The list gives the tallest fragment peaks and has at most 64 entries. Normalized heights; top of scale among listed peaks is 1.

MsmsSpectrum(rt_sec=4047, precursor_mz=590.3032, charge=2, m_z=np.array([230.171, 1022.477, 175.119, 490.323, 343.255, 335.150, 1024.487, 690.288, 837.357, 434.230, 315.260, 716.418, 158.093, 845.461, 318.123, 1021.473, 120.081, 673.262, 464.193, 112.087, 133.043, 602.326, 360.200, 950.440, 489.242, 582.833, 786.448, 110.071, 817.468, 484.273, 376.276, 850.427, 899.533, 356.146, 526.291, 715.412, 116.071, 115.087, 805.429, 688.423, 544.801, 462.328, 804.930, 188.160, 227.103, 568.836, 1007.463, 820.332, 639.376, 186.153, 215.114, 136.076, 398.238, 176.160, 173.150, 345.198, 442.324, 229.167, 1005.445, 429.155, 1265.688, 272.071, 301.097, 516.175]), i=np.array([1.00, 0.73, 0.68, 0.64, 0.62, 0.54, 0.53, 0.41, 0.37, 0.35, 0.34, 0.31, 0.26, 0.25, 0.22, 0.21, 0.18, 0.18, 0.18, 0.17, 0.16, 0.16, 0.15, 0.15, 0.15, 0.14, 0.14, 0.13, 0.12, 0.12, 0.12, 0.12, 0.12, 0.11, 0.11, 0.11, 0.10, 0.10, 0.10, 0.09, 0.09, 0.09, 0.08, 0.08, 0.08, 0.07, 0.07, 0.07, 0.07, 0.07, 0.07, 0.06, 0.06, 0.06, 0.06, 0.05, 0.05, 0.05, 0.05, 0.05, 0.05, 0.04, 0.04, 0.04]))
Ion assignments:
175.119,y1
335.150,y2
464.193,y3
690.288,y5
837.357,y6
343.255,b1
490.323,b2
716.418,b4
845.461,b5
158.093,y1-NH3
318.123,y2-NH3
673.262,y5-NH3
820.332,y6-NH3
315.260,a1
462.328,a2
688.423,a4
817.468,a5
227.103,int(PE)
356.146,int(PEE)
516.175,int(PEEC[Carbamidomethyl])
112.087,immonium R-NH3
120.081,immonium F
133.043,immonium C(cam)
230.171,whole tag
Rank 1: [TMT6plex]-LFPEEC[Carbamidomethyl]R
Confidence in the match: 99%
Other candidates: none close
Precursor mass error: -3.3 ppm | Cleavages seen: 5 of 6 | Order not fixed by the main ion series: P3-E4
Likely also present: [TMT6plex]-DRPPGDIALIEGAGR/3 at m/z 589.33, with y4 360.200, y5 489.242, y6 602.326, y7 715.412, y8 786.448, y9 899.533, y13 1265.688

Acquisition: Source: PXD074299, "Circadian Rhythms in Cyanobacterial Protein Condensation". The sample is from Synechococcus elongatus PCC 7942 = FACHB-805. The study asks how the circadian clock controls glycogen metabolism in the cyanobacterium Synechococcus elongatus PCC 7942, focusing on rhythmic condensation of glycogen synthase GlgA. Cells collected at dawn and dusk were separated into insoluble pellet and soluble supernatant fractions, and their proteomes were compared by TMT-labelled quantitative proteomics. Sample conditions: strain: PCC 7942; time: dawn; extract: soluble supernatant fraction. Digestion of the proteins employed trypsin. Fragmentation: HCD; instrument: Orbitrap Fusion Lumos.